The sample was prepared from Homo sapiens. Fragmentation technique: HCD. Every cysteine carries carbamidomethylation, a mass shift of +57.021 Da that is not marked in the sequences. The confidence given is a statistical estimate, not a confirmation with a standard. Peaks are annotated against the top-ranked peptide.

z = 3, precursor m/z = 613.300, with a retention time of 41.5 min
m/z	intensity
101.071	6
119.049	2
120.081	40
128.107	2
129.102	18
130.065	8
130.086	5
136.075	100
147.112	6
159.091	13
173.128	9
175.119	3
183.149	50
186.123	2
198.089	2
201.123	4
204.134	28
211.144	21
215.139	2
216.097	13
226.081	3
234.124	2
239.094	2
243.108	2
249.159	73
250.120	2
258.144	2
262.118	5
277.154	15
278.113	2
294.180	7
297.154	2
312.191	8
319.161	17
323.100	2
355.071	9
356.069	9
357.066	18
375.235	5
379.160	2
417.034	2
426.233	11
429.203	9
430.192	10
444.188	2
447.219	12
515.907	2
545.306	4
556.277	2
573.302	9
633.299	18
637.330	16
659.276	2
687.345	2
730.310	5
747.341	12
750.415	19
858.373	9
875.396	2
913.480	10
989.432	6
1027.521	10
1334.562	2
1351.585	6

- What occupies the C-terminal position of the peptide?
  Lysine (K).

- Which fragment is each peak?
  147.11 (y1); 204.13 (y2); 319.16 (y3); 447.22 (y4); 633.30 (y5); 747.34 (y6); 875.40 (y7); 989.43 (y8); 1351.59 (y11); 277.15 (b2); 129.10 (y1-H2O); 130.09 (y1-NH3); 186.12 (y2-H2O); 429.20 (y4-H2O); 430.19 (y4-NH3); 730.31 (y6-NH3); 858.37 (y7-NH3); 1334.56 (y11-NH3); 249.16 (a2); 183.15 (int(LP-CO)); 198.09 (int(TN-H2O)); 211.14 (int(LP)); 215.14 (int(IT)); 216.10 (int(TN)); 234.12 (int(NF-CO)); 243.11 (int(NQ)); 262.12 (int(NF)); 294.18 (int(PIT-H2O)); 312.19 (int(PIT)); 426.23 (int(PITN)); 573.30 (int(PITNF)); 687.35 (int(PITNFN)); 101.07 (imm Q); 120.08 (imm F); 136.08 (imm Y); 159.09 (imm W)

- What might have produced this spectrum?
  - YLPITNFNQNWQDGK | 99%

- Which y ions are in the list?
  y1, y2, y3, y4, y5, y6, y7, y8 and y11.

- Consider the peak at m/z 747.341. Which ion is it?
  It is y6 at m/z 747.341: the last 6 residues (NWQDGK), charge 1+.